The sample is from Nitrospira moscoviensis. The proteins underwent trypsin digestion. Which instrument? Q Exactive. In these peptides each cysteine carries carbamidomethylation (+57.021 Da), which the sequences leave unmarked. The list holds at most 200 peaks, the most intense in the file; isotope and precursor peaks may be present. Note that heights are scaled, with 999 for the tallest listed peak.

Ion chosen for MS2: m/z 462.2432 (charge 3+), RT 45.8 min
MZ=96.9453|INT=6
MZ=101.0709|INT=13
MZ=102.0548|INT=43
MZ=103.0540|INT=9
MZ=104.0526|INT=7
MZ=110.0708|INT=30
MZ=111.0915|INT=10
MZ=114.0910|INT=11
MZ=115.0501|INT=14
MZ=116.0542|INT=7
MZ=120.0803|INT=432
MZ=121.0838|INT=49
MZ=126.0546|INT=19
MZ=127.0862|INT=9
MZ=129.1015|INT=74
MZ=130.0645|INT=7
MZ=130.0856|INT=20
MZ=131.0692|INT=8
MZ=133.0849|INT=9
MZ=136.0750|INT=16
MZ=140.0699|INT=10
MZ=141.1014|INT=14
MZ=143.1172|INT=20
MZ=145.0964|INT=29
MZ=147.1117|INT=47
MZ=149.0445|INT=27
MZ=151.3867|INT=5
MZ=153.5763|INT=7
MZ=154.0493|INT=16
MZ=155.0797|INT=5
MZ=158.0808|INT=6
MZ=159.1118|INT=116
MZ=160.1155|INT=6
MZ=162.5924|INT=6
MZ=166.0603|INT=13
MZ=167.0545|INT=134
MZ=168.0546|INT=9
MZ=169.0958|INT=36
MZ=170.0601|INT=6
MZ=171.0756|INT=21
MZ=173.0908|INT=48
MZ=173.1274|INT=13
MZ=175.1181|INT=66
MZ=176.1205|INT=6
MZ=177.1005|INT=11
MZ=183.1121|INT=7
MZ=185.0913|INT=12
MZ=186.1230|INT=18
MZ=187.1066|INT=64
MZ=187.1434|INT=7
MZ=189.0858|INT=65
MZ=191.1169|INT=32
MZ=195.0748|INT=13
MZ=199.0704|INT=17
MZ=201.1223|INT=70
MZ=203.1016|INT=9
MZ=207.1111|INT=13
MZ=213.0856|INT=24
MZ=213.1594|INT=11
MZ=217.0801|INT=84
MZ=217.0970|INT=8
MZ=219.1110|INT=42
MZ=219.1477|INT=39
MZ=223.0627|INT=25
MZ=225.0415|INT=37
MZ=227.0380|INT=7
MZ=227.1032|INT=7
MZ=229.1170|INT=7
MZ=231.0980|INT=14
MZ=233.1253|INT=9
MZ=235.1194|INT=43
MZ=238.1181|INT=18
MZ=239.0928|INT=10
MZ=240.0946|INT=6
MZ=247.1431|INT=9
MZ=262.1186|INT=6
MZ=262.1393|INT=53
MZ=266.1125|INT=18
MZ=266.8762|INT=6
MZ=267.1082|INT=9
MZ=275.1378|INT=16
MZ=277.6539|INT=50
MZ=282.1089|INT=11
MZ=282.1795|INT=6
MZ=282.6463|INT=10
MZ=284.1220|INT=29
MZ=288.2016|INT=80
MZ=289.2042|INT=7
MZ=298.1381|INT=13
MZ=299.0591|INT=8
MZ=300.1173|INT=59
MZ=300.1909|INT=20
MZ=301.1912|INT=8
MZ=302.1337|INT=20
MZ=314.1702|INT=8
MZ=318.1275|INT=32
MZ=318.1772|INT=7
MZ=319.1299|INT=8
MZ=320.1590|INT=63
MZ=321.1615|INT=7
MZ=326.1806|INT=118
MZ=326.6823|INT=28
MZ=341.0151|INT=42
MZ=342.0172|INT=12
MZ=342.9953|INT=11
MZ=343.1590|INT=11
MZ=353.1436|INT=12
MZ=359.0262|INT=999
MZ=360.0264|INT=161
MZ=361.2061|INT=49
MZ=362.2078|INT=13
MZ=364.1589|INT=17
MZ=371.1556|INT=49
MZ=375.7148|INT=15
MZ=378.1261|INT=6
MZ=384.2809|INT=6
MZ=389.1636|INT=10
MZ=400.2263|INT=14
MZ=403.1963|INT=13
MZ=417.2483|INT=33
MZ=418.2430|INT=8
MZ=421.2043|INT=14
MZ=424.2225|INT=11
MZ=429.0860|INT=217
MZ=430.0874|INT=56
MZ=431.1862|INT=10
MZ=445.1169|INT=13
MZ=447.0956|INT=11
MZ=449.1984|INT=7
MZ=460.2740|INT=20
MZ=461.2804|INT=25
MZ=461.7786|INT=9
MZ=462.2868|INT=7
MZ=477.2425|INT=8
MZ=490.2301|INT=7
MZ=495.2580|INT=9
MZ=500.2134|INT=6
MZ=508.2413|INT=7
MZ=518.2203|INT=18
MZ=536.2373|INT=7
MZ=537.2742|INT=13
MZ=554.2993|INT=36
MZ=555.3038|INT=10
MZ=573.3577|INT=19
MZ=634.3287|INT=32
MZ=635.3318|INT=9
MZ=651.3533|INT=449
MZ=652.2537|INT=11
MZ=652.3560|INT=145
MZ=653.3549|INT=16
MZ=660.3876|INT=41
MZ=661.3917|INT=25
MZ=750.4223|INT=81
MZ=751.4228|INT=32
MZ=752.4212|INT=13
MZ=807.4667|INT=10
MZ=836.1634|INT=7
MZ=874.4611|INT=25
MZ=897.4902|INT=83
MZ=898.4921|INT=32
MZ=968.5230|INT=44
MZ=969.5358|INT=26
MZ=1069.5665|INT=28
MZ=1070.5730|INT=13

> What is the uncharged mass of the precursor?
1383.708 Da, obtained as 3 × (m/z − 1.00728).

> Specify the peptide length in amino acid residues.
12 residues long.

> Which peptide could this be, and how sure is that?
VSETAFVPHELR, confident, 99%

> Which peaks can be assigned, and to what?
102.0548 imm(E) | 110.0708 imm(H) | 120.0803 imm(F) | 121.0838 imm(F) M+1 | 159.1118 a2 | 160.1155 a2 M+1 | 169.0958 b2-H2O | 175.1181 y1 | 176.1205 y1 M+1 | 187.1066 b2 | 277.6539 y4(2+) | 284.1220 int(ETA-H2O) | 288.2016 y2 | 289.2042 y2 M+1 | 298.1381 b3-H2O | 300.1173 int(SET-H2O) | 302.1337 int(ETA) | 318.1275 int(SET) | 318.1772 int(AFV) | 319.1299 int(SET) M+1 | 320.1590 int(TAF) | 321.1615 int(TAF) M+1 | 326.1806 y5(2+) | 326.6823 y5(2+) M+1 | 364.1589 int(PHE) | 375.7148 y6(2+) | 389.1636 int(SETA) | 417.2483 y3 | 449.1984 int(ETAF) | 477.2425 int(PHEL) | 537.2742 y4-NH3 | 554.2993 y4 | 555.3038 y4 M+1 | 634.3287 y5-NH3 | 635.3318 y5-NH3 M+1 | 651.3533 y5 | 652.3560 y5 M+1 | 653.3549 y5 M+2 | 750.4223 y6 | 751.4228 y6 M+1 | 752.4212 y6 M+2 | 897.4902 y7 | 898.4921 y7 M+1 | 968.5230 y8 | 1069.5665 y9 | 1070.5730 y9 M+1
Looks chimeric with: GGFSLVVDK (2+, m/z 461.25): 115.0501 b2 | 147.1117 y1 | 262.1186 b3 | 262.1393 y2 | 361.2061 y3 | 460.2740 y4 | 573.3577 y5 | 660.3876 y6